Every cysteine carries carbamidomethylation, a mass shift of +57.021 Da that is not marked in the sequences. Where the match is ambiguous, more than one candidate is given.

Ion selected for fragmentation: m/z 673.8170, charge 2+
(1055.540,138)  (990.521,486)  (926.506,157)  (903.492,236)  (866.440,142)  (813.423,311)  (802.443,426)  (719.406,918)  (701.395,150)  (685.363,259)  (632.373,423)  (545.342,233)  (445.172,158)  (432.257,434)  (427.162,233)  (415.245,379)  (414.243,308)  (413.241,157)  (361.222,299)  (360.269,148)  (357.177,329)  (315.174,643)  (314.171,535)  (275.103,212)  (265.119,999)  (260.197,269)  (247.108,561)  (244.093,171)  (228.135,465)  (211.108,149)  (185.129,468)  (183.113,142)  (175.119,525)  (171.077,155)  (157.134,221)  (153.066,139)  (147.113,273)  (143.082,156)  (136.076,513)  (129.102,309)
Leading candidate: EYSTM[+15.9949]SSLASVR
Probability correct: 99%
PTMs: oxidation on M5 | Formula: C55H91N15O22S | Monoisotopic mass: 1345.6184 Da | Precursor error: +0.8 ppm | Taxon: Treponema denticola
Matched peaks: 175.119 [y1]; 361.222 [y3]; 432.257 [y4]; 545.342 [y5]; 632.373 [y6]; 719.406 [y7]; 866.440 [y8]; 414.243 [y4-18]; 701.395 [y7-18]; 802.443 [y8-64]; 903.492 [y9-64]; 990.521 [y10-64]; 275.103 [b2-18]; 265.119 [a2]; 136.076 [Y immonium]

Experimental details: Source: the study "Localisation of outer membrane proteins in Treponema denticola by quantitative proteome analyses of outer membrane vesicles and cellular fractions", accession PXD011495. Species sampled: Treponema denticola ATCC 35405. The proteins were cleaved with trypsin. Data were collected with HCD fragmentation on Q Exactive.